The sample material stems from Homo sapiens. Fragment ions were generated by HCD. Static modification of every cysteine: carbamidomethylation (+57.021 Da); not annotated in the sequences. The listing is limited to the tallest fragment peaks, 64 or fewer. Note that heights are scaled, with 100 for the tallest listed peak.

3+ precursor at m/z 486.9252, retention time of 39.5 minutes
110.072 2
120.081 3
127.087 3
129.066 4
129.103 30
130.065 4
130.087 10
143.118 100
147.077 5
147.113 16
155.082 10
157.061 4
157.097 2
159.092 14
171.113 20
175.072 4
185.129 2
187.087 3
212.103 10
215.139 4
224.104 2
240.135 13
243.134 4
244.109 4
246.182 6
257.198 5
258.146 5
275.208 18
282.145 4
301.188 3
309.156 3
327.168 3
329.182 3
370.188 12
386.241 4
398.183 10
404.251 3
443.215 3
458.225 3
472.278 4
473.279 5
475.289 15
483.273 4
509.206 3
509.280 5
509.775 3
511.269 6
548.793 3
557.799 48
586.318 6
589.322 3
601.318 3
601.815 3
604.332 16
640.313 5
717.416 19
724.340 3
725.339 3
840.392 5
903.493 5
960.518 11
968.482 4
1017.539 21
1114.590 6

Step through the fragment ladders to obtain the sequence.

With m/z 486.9252 and charge 3+, the precursor has a neutral mass of 1457.754 Da.

y-ion series, C-terminus onward, starting at 19.018 (water plus a proton):
y1 147.113: +128.095 = K
y2 275.208: +128.095 = K
y3 404.251: +129.043 = E
y4 475.289: +71.038 = A
y5 604.332: +129.043 = E
y6 717.416: +113.084 = L/I
y7 903.493: +186.077 = W
y8 960.518: +57.025 = G
y9 1017.539: +57.021 = G
y10 1114.590: +97.051 = P
From the end of the y ladder to the whole peptide (MH+): 344.17 = an unassigned stretch

b fragments, read from the N-terminus, starting with one proton (1.007):
b2 171.113: +170.106 = a gap consistent with A + V, or G + L/I
b3 258.146: +87.033 = S

The complement of y 1114.590 lies 87.03 from b 258.146: S

These singly charged ions give only part of the sequence: [gap 170.106]SSPGGWLEAEKK. L is written for L/I.

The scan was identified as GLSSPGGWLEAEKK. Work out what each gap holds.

170.106 = GL (calculated 170.106)
Total: 1457.751 Da calculated, 1457.754 Da from the precursor.

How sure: confident, 99%
Assignments: 147.11 is y1 | 275.21 is y2 | 404.25 is y3 | 475.29 is y4 | 604.33 is y5 | 717.42 is y6 | 903.49 is y7 | 960.52 is y8 | 1017.54 is y9 | 1114.59 is y10 | 557.80 is y10^2 | 601.32 is y11^2 | 171.11 is b2 | 258.15 is b3 | 129.10 is y1-H2O | 130.09 is y1-NH3 | 257.20 is y2-H2O | 386.24 is y3-H2O | 586.32 is y5-H2O | 548.79 is y10-H2O^2 | 240.14 is b3-H2O | 327.17 is b4-H2O | 724.34 is b8-H2O | 143.12 is a2 | 127.09 is internal-PG-CO | 147.08 is internal-SS-CO | 155.08 is internal-PG | 157.06 is internal-SS-H2O | 175.07 is internal-SS | 212.10 is internal-PGG | 215.14 is internal-LE-CO | 243.13 is internal-LE | 244.11 is internal-GW | 329.18 is internal-AEK | 398.18 is internal-PGGW | 443.22 is internal-LEAE | 458.23 is internal-EAEK | 511.27 is internal-PGGWL | 640.31 is internal-PGGWLE | 159.09 is imm W | 601.82 is y11^2 M+1